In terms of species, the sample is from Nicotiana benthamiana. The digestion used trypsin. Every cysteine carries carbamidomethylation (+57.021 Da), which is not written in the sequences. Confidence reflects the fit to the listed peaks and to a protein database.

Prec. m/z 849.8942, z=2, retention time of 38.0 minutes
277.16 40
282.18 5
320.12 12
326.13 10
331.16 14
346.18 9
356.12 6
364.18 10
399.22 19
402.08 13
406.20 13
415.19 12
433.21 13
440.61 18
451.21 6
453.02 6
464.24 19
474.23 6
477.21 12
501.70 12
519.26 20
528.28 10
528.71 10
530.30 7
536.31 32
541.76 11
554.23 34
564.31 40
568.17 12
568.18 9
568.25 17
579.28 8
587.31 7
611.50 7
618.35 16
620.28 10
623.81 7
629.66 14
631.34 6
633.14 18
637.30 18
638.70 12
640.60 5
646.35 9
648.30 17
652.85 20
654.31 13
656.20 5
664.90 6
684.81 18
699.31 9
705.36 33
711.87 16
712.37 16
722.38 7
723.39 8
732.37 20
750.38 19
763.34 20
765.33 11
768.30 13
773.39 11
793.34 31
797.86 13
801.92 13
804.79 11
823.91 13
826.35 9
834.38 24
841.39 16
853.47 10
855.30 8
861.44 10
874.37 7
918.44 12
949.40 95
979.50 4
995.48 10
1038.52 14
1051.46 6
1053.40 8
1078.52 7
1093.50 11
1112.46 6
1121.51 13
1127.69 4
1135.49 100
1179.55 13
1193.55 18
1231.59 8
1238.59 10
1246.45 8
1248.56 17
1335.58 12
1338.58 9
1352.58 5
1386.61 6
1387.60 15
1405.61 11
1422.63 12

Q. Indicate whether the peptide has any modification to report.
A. No, nothing to report.

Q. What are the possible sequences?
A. IYSSLWDADDWATR (0.99)

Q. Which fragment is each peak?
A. {"b2": 277.16, "b3-H2O": 346.18, "b3": 364.18, "b4-H2O": 433.21, "b4": 451.21, "a5": 536.31, "b5": 564.31, "y9++": 568.25, "y5": 648.30, "b6-H2O": 732.37, "b6": 750.38, "y6": 763.34, "y13++": 793.34, "y7": 834.38, "p-NH3++": 841.39, "b8-H2O": 918.44, "y8": 949.40, "b9": 1051.46, "y9": 1135.49, "y10": 1248.56, "y11": 1335.58, "b11": 1352.58, "b12-H2O": 1405.61, "y12": 1422.63}

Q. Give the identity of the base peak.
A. The signal at m/z 1135.49 is annotated y9: the last 9 residues (WDADDWATR), charge 1+.

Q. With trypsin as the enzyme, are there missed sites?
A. Missed cleavages: none.

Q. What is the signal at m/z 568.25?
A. You are looking at y9++ at m/z 568.25, which corresponds to the last 9 residues (WDADDWATR), charge 2+.

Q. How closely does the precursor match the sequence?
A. The error is +3.1 ppm, given a calculated m/z of 849.8916.